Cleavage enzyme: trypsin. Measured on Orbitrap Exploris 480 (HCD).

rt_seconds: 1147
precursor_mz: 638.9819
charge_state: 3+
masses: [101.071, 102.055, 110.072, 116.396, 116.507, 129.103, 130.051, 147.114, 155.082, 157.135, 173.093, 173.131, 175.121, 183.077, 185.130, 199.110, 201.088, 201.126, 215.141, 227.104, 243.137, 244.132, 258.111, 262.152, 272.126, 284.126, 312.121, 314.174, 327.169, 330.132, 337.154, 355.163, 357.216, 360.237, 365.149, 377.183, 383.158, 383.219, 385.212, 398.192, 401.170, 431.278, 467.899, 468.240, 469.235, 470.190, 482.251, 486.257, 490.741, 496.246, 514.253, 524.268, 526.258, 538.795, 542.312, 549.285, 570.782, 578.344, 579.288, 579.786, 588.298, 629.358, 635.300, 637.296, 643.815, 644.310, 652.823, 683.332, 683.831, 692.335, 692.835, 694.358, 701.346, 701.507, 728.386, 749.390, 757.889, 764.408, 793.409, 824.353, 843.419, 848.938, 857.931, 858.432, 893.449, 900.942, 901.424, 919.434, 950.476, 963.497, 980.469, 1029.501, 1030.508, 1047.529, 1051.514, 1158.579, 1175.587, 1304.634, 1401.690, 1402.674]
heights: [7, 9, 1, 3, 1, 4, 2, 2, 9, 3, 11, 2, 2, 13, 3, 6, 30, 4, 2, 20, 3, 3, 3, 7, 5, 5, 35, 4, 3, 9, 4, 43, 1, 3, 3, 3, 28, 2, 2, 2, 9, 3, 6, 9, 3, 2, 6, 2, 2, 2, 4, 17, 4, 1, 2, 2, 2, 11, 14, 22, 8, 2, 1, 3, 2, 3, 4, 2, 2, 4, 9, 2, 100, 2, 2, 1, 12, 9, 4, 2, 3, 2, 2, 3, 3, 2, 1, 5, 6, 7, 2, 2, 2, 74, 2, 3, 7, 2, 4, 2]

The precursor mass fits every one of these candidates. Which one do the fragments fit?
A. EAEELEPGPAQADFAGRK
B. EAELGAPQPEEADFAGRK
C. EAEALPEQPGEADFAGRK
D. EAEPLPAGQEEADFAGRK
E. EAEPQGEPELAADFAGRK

C
Matched b and y ions stand at 12 for A, 10 for B, 22 for C, 10 for D and 10 for E.

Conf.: 0.99
Peak assignments:
147.114,y1
360.237,y3
431.278,y4
578.344,y5
764.408,y7
893.449,y8
950.476,y9
1047.529,y10
524.268,y10^2+
1175.587,y11
588.298,y11^2+
1304.634,y12
652.823,y12^2+
1401.690,y13
701.346,y13^2+
757.889,y14^2+
793.409,y15^2+
857.931,y16^2+
201.088,b2
330.132,b3
401.170,b4
514.253,b5
129.103,y1-H2O
1030.508,y10-NH3
579.288,y11-H2O^2+
579.786,y11-NH3^2+
643.815,y12-H2O^2+
644.310,y12-NH3^2+
692.335,y13-H2O^2+
692.835,y13-NH3^2+
183.077,b2-H2O
312.121,b3-H2O
383.158,b4-H2O
496.246,b5-H2O
102.055,a1
173.093,a2
486.257,a5
155.082,internal PG
157.135,internal AL-CO
185.130,internal AL
199.110,internal PE-CO
227.104,internal PE
258.111,internal EQ
272.126,internal AEA
284.126,internal PGE
314.174,internal EAL
337.154,internal PEQ-H2O
355.163,internal PEQ
385.212,internal AEAL
470.190,internal PGEAD
101.071,imm(Q)
858.432,y16^2+ isotope